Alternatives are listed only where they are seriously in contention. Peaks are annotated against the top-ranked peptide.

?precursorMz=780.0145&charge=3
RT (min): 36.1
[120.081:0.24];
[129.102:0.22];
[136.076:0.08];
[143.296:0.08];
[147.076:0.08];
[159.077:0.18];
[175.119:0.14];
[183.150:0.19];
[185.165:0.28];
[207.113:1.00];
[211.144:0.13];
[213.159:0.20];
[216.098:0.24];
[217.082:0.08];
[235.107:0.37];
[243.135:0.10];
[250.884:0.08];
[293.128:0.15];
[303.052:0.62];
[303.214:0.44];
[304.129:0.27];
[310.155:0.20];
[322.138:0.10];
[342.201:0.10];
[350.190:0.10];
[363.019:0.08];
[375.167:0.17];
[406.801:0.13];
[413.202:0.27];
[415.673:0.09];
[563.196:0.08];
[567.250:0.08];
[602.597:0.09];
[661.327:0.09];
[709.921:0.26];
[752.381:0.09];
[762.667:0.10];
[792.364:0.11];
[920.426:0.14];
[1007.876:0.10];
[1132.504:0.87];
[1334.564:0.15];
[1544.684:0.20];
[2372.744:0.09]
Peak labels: imm(F) 120.08, int(SA) 159.08, y1 175.12, int(PL-CO) 183.15, a2 207.11, int(PL) 211.14, int(SQ) 216.10, b2 235.11, y2 303.21, b3-H2O 304.13, b3 322.14, b4-H2O 375.17, int(DPLS) 413.20, y5 661.33, y6 792.36, y7 920.43, y9 1132.50, y11 1334.56, y13 1544.68
Best hit: SFSASQADPLSDPDQMNEDKR - 0.99
Mass error: +1.6 ppm
Bonds covered: 10 of 20
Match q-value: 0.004
Stretches of unproven order: S1-F2, A4-D8, P9-L10, S11-D12, P13-D14, N17-D19

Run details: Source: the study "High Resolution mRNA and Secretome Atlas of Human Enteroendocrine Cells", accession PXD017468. The specimen is from Homo sapiens. Digestion: trypsin. Fragmentation was carried out by HCD, with Q Exactive HF as the instrument.